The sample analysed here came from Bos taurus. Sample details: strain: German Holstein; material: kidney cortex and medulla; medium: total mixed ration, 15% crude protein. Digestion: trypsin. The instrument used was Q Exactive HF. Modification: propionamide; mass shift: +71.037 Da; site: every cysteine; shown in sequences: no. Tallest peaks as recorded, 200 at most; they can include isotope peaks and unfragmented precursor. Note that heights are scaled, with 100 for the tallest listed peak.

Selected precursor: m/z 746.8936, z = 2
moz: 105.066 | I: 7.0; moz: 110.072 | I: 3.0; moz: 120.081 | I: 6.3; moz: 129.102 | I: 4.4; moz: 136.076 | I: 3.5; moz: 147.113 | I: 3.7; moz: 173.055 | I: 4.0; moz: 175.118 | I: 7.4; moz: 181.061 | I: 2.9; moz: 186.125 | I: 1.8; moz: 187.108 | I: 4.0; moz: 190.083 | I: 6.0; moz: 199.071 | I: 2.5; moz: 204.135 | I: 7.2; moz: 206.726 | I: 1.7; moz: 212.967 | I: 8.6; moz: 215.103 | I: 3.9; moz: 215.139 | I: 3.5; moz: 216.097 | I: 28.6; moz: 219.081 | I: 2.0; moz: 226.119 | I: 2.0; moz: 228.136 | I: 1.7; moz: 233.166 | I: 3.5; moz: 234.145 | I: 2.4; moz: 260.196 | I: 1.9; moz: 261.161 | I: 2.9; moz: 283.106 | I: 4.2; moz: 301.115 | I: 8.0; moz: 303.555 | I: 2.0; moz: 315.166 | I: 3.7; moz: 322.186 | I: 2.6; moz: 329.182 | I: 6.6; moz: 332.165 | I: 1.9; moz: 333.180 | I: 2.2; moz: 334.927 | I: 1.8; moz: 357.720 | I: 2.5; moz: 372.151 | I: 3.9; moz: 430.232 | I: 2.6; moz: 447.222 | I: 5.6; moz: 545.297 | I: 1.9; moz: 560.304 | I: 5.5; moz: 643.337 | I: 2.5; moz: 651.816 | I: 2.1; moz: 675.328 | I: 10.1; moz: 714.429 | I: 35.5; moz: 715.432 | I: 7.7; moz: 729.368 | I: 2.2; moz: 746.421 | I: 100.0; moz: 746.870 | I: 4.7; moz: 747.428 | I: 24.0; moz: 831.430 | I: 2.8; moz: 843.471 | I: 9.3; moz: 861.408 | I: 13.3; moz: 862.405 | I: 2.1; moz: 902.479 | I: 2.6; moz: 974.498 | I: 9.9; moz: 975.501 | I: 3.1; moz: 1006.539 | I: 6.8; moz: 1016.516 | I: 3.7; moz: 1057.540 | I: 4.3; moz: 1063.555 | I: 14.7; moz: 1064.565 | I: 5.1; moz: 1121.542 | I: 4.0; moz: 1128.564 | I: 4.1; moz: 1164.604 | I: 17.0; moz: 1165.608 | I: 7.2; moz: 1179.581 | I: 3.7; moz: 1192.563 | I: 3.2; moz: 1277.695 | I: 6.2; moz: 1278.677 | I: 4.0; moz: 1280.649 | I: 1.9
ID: SQLTGYEPPVVFR
Certainty: firm, 99%
Alternatives: none
Molecular formula: C69H105N17O20; Theoretical neutral mass: 1491.7722 Da; Explained intensity: 35%; Bonds covered: 8 of 12; Source protein: Biosis of lysosomal organelles complex 1 subunit 4 (BLOC1S4, Q0VCC3); Precursor neutral mass: 1491.773 Da; Residues the ladder does not order: S1-Q2, P8-V11
Explained peaks: 120.081 [imm(F)], 136.076 [imm(Y)], 175.118 [y1], 199.071 [b2-NH3], 215.139 [internal-LT], 216.097 [b2], 322.186 [y2], 329.182 [b3], 357.720 [y6^2], 430.232 [b4], 714.429 [y6], 715.432 [y6 isotope], 843.471 [y7], 1006.539 [y8], 1063.555 [y9], 1064.565 [y9 isotope], 1164.604 [y10], 1165.608 [y10 isotope], 1277.695 [y11]
Probably mixed in: DGQAM[Oxidation]LWDLNEGK (2+), giving 147.113 [y1], 173.055 [b2], 204.135 [y2], 301.115 [b3], 372.151 [b4], 447.222 [y4], 560.304 [y5], 675.328 [y6], 861.408 [y7], 974.498 [y8], 1192.563 [y10]